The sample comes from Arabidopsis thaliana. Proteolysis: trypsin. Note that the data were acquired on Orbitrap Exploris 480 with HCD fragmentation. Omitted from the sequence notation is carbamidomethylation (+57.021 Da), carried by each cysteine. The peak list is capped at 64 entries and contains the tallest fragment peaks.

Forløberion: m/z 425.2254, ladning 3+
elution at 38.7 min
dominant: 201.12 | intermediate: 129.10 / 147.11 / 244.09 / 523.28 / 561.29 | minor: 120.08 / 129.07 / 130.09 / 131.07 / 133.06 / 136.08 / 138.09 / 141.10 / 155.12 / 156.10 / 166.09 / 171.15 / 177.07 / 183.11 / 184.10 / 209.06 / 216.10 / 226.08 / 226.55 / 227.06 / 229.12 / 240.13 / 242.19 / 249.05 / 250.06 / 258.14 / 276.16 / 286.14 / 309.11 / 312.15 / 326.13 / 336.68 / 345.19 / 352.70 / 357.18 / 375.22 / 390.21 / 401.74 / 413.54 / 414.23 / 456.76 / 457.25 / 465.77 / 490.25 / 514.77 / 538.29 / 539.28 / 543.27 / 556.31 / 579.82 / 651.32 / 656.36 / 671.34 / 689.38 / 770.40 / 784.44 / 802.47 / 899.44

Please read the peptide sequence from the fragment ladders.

Precursor: m/z 425.2254; charge: 3+; neutral mass: 1272.654 Da.

The y-ion series, read from the C-terminus, with a start of 19.018 (water plus a proton):
y1 147.11: +128.09 = K
y2 276.16: +129.05 = E
y3 375.22: +99.06 = V
y4 490.25: +115.03 = D
y5 561.29: +71.04 = A
y6 689.38: +128.09 = K
y7 802.47: +113.09 = L/I
The last y ion falls 471.19 short of MH+, which corresponds to an unread stretch

Partial sequence: [471.19 Da]LKADVEK. Mass does not tell L from I, so L stands for either.

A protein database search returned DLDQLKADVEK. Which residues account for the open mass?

Gap 471.19 -> DLDQ (471.197)
Its calculated mass is 1272.656 Da, and the precursor gives 1272.654.

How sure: 99%
Labelled peaks: 201.12 is a2; 129.10 is y1-H2O; 523.28 is y9++; 244.09 is internal DQ; 147.11 is y1; 561.29 is y5; 130.09 is y1-NH3; 689.38 is y6; 802.47 is y7; 457.25 is y8-NH3++; 229.12 is b2; 375.22 is y3; 258.14 is y2-H2O; 456.76 is y8-H2O++; 276.16 is y2; 490.25 is y4; 514.77 is y9-NH3++; 414.23 is internal KADV; 357.18 is internal LDQ; 345.19 is y6++; 543.27 is y5-H2O; 286.14 is internal ADV; 216.10 is internal DQ-CO; 465.77 is y8++; 242.19 is internal LK; 401.74 is y7++; 336.68 is y6-NH3++; 579.82 is y10++; 326.13 is b3-H2O